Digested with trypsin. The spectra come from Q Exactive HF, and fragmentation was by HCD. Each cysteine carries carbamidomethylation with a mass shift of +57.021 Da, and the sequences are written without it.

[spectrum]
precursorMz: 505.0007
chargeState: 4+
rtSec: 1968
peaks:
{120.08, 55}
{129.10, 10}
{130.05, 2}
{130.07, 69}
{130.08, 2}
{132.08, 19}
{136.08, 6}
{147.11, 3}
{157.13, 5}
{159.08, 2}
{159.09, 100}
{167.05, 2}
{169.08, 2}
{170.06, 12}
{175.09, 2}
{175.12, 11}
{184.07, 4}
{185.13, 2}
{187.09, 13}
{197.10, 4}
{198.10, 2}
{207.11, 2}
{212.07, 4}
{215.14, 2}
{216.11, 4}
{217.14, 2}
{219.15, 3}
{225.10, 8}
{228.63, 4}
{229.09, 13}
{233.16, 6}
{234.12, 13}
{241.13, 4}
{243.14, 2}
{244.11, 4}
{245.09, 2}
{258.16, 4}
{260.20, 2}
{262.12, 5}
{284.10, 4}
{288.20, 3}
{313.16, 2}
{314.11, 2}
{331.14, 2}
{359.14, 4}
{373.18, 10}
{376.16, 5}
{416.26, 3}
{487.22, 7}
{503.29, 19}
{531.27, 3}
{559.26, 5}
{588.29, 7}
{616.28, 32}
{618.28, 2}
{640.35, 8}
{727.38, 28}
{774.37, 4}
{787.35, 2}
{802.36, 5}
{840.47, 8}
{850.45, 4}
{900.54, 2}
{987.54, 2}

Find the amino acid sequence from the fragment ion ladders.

The 4+ precursor ion, m/z 505.0007, has neutral mass 2015.974 Da.

y series, read from the C-terminus, beginning at water plus a proton (19.018):
y1 175.12: +156.10 = R
y2 288.20: +113.08 = L/I
y3 416.26: +128.06 = Q
y4 503.29: +87.03 = S
y5 640.35: +137.06 = H
y6 727.38: +87.03 = S
y7 840.47: +113.09 = L/I
y8 987.54: +147.07 = F
Taking the last y ion from MH+ leaves 1029.44 = an unresolved gap

b series, read from the N-terminus, beginning at a proton (1.007):
b2 258.16: +257.15 = a gap that may be E + K, or R + T (this step gives no order)
b3 373.18: +115.02 = D
b4 559.26: +186.08 = W
b5 616.28: +57.02 = G
b6 802.36: +186.08 = W

b 802.36 plus y 987.54 differs from the neutral mass plus two protons by 228.09 = a gap that may be M + P, or N + N (this step gives no order)

Combined: <gap 257.15>DWGW<gap 228.09>FLSHSQLR. These steps give only the mass of each gap. L = Leu or Ile.

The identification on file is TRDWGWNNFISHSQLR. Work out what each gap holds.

TR weighs 257.149, for the gap of 257.15.
NN weighs 228.086, for the gap of 228.09.
Peptide mass: 2015.971 Da (calculated).

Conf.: 99%
Peak labels:
immonium F	120.08
immonium W	159.09
y1	175.12
int. SH-CO	197.10
int. WG-CO	216.11
int. SH	225.10
int. NN	229.09
int. NF-CO	234.12
b2-NH3	241.13
y6(3+)	243.14
int. WG	244.11
b2	258.16
int. NF	262.12
y2	288.20
int. DWG	359.14
b3	373.18
int. NNF	376.16
y3	416.26
y4	503.29
a4	531.27
b4	559.26
a5	588.29
b5	616.28
y5	640.35
y6	727.38
a6	774.37
b6	802.36
y7	840.47
y8	987.54